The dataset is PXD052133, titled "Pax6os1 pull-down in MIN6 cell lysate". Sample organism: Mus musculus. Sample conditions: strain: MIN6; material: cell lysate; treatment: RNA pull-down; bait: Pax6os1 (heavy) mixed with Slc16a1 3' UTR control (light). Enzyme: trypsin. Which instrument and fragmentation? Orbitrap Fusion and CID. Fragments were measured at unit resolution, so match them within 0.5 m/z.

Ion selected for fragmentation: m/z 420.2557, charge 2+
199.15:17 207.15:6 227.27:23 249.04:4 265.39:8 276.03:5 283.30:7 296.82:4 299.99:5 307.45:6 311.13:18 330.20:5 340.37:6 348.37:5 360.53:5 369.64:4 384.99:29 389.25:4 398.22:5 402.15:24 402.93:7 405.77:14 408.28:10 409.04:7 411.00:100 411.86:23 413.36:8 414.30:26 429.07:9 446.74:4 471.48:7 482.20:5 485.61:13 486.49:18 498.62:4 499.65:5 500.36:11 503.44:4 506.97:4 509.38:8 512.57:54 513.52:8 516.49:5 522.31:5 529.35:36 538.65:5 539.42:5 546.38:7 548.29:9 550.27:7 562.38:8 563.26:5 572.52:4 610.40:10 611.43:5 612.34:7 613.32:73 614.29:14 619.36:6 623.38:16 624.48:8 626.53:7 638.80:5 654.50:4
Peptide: IILAPM(ox)R(+10) - moderate
Measured neutral mass: 838.497 Da
Peak annotations: 199.15 a2; 227.27 b2; 340.37 b3; 429.07 y3; 500.36 y4; 613.32 y5; 614.29 y5 isotope